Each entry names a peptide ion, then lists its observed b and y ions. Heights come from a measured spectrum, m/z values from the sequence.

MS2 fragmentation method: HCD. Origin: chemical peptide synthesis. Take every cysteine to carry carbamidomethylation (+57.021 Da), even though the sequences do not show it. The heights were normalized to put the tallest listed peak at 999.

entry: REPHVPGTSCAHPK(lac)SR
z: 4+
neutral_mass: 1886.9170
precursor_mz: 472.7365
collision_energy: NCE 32
mz_values: [175.119, 207.115, 260.635, 262.151, 280.164, 286.151, 310.169, 321.167, 348.693, 384.212, 398.189, 464.227, 507.743, 520.263, 559.320, 561.261, 586.777, 619.331, 665.309, 684.838, 696.379, 767.416, 773.405, 801.894]
intensity_values: [529, 115, 999, 106, 157, 112, 185, 58, 39, 112, 236, 20, 135, 917, 740, 91, 114, 267, 91, 116, 124, 10, 72, 72]
assignment: ["y1", "b5+++", "b4++", "y2", "y4++", "b2", "b5++", "b9+++", "y5++", "y6++", "b11+++", "y7++", "y8++", "b4", "y4", "b10++", "y10++", "b5", "b12++", "y12++", "y5", "y6", "b7", "y14++"]

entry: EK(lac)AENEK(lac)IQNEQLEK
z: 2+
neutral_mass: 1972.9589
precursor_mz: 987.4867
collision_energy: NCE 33
mz_values: [147.113, 276.155, 330.166, 389.239, 517.298, 760.384, 888.442, 1001.526, 1201.642, 1330.685, 1444.728, 1644.807]
intensity_values: [552, 327, 806, 400, 350, 694, 827, 999, 644, 338, 371, 547]
assignment: ["y1", "y2", "b2", "y3", "y4", "y6", "y7", "y8", "y9", "y10", "y11", "y13"]

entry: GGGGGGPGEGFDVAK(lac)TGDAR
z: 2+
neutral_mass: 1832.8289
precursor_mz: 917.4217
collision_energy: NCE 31
mz_values: [175.119, 246.156, 343.136, 418.204, 497.210, 519.252, 626.253, 669.320, 719.368, 746.357, 774.868, 790.405, 830.343, 889.474, 945.370, 1004.501, 1151.569, 1208.591, 1337.633, 1394.655, 1416.639, 1491.707, 1548.729]
intensity_values: [324, 999, 69, 183, 92, 716, 81, 11, 325, 876, 42, 521, 110, 124, 44, 553, 148, 724, 110, 36, 26, 96, 21]
assignment: ["y1", "y2", "b6", "y4", "b8", "y5", "b9", "y12++", "y6", "y14++", "y15++", "y7", "b11", "y8", "b12", "y9", "y10", "y11", "y12", "y13", "b16", "y14", "y15"]

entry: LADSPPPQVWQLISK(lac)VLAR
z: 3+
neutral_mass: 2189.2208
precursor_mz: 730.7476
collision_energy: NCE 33
mz_values: [175.119, 185.128, 246.156, 300.155, 359.240, 387.187, 458.309, 484.240, 658.425, 745.457, 858.541, 905.473, 971.625, 1099.683]
intensity_values: [364, 776, 220, 487, 146, 192, 220, 129, 129, 999, 765, 87, 524, 273]
assignment: ["y1", "b2", "y2", "b3", "y3", "b4", "y4", "b5", "y5", "y6", "y7", "b9", "y8", "y9"]

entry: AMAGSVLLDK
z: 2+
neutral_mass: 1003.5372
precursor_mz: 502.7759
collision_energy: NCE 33
mz_values: [147.113, 203.085, 262.140, 274.122, 375.224, 467.257, 488.308, 587.376, 674.408, 731.430, 802.467, 933.507]
intensity_values: [112, 502, 171, 37, 243, 12, 237, 69, 85, 428, 999, 25]
assignment: ["y1", "b2", "y2", "b3", "y3", "y9++", "y4", "y5", "y6", "y7", "y8", "y9"]

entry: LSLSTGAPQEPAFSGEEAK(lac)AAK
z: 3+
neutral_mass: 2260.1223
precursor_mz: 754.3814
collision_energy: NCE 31
mz_values: [145.097, 147.113, 201.123, 218.150, 289.187, 314.207, 401.239, 409.716, 489.303, 555.277, 639.322, 689.383, 727.398, 818.425, 875.447, 962.479, 1081.552, 1109.547, 1180.584, 1277.637]
intensity_values: [11, 896, 991, 176, 590, 407, 201, 52, 147, 120, 232, 106, 22, 184, 436, 999, 45, 296, 195, 210]
assignment: ["y3++", "y1", "b2", "y2", "y3", "b3", "b4", "y7++", "y4", "y10++", "y12++", "y6", "b8", "y7", "y8", "y9", "b11", "y10", "y11", "y12"]

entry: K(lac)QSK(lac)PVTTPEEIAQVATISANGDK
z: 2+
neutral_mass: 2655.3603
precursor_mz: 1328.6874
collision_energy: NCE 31
mz_values: [147.113, 262.140, 319.161, 329.182, 416.214, 433.204, 504.241, 591.273, 616.330, 704.357, 713.383, 777.406, 805.405, 812.451, 876.442, 913.499, 975.511, 1021.026, 1103.569, 1112.589, 1121.084, 1164.600, 1174.606, 1240.642, 1287.690, 1369.685, 1416.733, 1545.776, 1553.806, 1642.828, 1681.864, 1743.876, 1844.924, 1943.992]
intensity_values: [130, 40, 96, 947, 524, 138, 116, 999, 949, 98, 61, 69, 340, 173, 479, 118, 203, 298, 80, 23, 19, 32, 231, 18, 51, 30, 30, 26, 16, 698, 26, 187, 262, 4]
assignment: ["y1", "y2", "y3", "b2", "b3", "y4", "y5", "y6", "b4", "y7", "b5", "b13++", "y8", "b6", "y9", "b7", "y10", "y20++", "y11", "b20++", "y21++", "y22++", "y12", "b10", "y13", "b11", "y14", "y15", "b13", "y16", "b14", "y17", "y18", "y19"]

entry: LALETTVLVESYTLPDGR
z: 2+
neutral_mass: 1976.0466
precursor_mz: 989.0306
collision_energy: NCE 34
mz_values: [175.119, 185.128, 232.140, 298.213, 444.220, 658.352, 821.415, 908.447, 1037.490, 1136.558, 1249.642, 1348.711, 1449.758]
intensity_values: [730, 447, 999, 147, 542, 180, 91, 470, 299, 372, 481, 143, 125]
assignment: ["y1", "b2", "y2", "b3", "y4", "y6", "y7", "y8", "y9", "y10", "y11", "y12", "y13"]

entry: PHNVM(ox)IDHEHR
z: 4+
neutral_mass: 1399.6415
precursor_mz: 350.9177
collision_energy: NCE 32
mz_values: [118.063, 156.593, 175.085, 175.119, 193.431, 221.114, 224.619, 235.119, 289.643, 298.136, 312.178, 318.480, 347.157, 349.162, 351.503, 403.699, 435.204, 441.220, 448.230, 477.217, 480.721, 578.279, 595.266, 693.306, 806.390, 823.377]
intensity_values: [4, 26, 18, 512, 10, 88, 71, 999, 575, 57, 480, 13, 360, 397, 48, 403, 19, 246, 330, 230, 11, 166, 34, 221, 23, 32]
assignment: ["b2++", "y2++", "b3++", "y1", "y4+++", "y3++", "b4++", "b2", "y4++", "b5++", "y2", "y7+++", "y5++", "b3", "y8+++", "y6++", "y10+++", "y3", "b4", "y7++", "b8++", "y4", "b5", "y5", "y6", "b7"]

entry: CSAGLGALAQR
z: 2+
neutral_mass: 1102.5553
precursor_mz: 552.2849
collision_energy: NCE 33
mz_values: [175.119, 248.070, 303.178, 319.107, 374.215, 376.129, 487.299, 489.213, 558.336, 615.357, 617.271, 728.441, 785.463, 856.500, 943.532]
intensity_values: [227, 220, 50, 205, 122, 139, 140, 15, 144, 999, 10, 247, 782, 674, 214]
assignment: ["y1", "b2", "y2", "b3", "y3", "b4", "y4", "b5", "y5", "y6", "b7", "y7", "y8", "y9", "y10"]

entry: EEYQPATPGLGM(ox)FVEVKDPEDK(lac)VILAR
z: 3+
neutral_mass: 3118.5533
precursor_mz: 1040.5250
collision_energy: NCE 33
mz_values: [175.119, 246.156, 259.092, 359.240, 422.156, 472.324, 550.214, 556.819, 571.393, 647.267, 678.380, 718.304, 727.914, 771.509, 792.436, 819.352, 841.970, 886.536, 915.504, 989.022, 1015.578, 1017.532, 1102.585, 1112.631, 1117.520, 1151.112, 1201.635, 1227.658, 1237.154, 1285.680, 1355.753, 1454.821, 1583.864, 1682.932, 1830.001]
intensity_values: [118, 55, 530, 83, 144, 80, 54, 45, 32, 11, 40, 9, 36, 270, 17, 34, 12, 81, 24, 13, 18, 63, 39, 999, 17, 574, 110, 309, 39, 366, 239, 157, 185, 71, 50]
assignment: ["y1", "y2", "b2", "y3", "b3", "y4", "b4", "y9++", "y5", "b5", "y11++", "b6", "y12++", "y6", "y13++", "b7", "y14++", "y7", "y15++", "y16++", "y8", "y17++", "y19++", "y9", "b20++", "y20++", "y21++", "y10", "y22++", "y23++", "y11", "y12", "y13", "y14", "y15"]